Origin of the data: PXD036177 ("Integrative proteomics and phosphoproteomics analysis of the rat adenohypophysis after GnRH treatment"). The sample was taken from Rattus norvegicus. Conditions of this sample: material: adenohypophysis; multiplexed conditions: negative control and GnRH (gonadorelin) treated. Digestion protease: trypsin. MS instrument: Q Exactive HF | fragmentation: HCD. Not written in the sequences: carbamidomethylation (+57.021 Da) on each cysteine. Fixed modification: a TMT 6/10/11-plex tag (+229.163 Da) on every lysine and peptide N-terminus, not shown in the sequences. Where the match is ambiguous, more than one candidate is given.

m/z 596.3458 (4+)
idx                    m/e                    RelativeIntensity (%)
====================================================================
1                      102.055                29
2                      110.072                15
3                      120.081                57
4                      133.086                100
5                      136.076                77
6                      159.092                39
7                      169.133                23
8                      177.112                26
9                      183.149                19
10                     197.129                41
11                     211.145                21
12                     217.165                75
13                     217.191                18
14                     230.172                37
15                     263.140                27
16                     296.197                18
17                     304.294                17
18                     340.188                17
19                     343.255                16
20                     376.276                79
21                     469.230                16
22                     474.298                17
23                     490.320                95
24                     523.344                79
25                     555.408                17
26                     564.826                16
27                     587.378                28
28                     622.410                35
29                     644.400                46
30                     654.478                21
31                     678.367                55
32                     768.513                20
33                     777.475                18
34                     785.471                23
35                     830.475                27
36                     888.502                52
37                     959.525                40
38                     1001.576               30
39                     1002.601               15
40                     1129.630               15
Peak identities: 376.276 is y1 +K; 490.320 is y2 +N; 564.826 is y8²⁺; 343.255 is b1 +L; 474.298 is b2 +M; 587.378 is b3 +L; 644.400 is b4 +G; 830.475 is b5 +W; 959.525 is b6 +E; 296.197 is internal PVV; 340.188 is internal PLE; 469.230 is internal PLEE; 102.055 is imm(E); 159.092 is imm(W); 230.172 is whole tag
Interpretation: LMLGWEPVVPLEEGLNK
Confidence: 0.99
Alternative assignments: none close
Modifications: only the fixed ones
Calculated mass: 2381.3434 Da
Intensity explained: 37%
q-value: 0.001
Observed mass: 2381.354 Da